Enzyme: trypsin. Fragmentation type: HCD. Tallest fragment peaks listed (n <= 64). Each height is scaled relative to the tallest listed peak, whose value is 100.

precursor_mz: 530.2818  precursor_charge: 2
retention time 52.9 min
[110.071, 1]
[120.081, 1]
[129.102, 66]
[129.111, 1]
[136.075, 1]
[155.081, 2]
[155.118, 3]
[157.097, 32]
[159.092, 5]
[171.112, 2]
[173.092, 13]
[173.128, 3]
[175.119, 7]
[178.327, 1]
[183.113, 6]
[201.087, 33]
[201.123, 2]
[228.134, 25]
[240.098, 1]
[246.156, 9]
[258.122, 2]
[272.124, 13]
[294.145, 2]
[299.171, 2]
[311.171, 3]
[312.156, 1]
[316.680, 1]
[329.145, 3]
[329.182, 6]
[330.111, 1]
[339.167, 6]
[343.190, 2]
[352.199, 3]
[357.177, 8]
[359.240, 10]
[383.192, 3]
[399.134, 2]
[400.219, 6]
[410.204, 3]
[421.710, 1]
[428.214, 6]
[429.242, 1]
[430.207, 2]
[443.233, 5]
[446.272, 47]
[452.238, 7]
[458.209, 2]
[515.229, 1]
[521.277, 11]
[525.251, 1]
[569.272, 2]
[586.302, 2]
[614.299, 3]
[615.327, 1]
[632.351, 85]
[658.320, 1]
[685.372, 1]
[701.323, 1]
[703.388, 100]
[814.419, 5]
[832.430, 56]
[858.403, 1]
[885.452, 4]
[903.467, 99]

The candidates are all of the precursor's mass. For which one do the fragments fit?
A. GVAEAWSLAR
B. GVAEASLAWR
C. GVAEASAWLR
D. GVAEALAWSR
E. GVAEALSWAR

A.

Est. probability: 0.99
Matched peaks: {"129.102": "a2", "157.097": "b2", "159.092": "immonium W", "171.112": "VA internal", "173.092": "AE-28 internal", "173.128": "SL-28 internal", "175.119": "y1", "183.113": "SL-18 internal", "201.087": "AE internal", "201.123": "SL internal", "228.134": "b3", "246.156": "y2", "258.122": "AW internal", "272.124": "AEA internal", "316.680": "y5^2+", "329.182": "a4", "339.167": "b4-18", "343.190": "y6-18^2+", "352.199": "y6^2+", "357.177": "b4", "359.240": "y3", "400.219": "a5", "410.204": "b5-18", "428.214": "b5", "429.242": "y4-17", "443.233": "y8-18^2+", "446.272": "y4", "452.238": "y8^2+", "521.277": "precursor-18^2+", "586.302": "a6", "614.299": "b6", "615.327": "y5-17", "632.351": "y5", "685.372": "y6-18", "701.323": "b7", "703.388": "y6", "832.430": "y7", "885.452": "b9", "903.467": "y8"}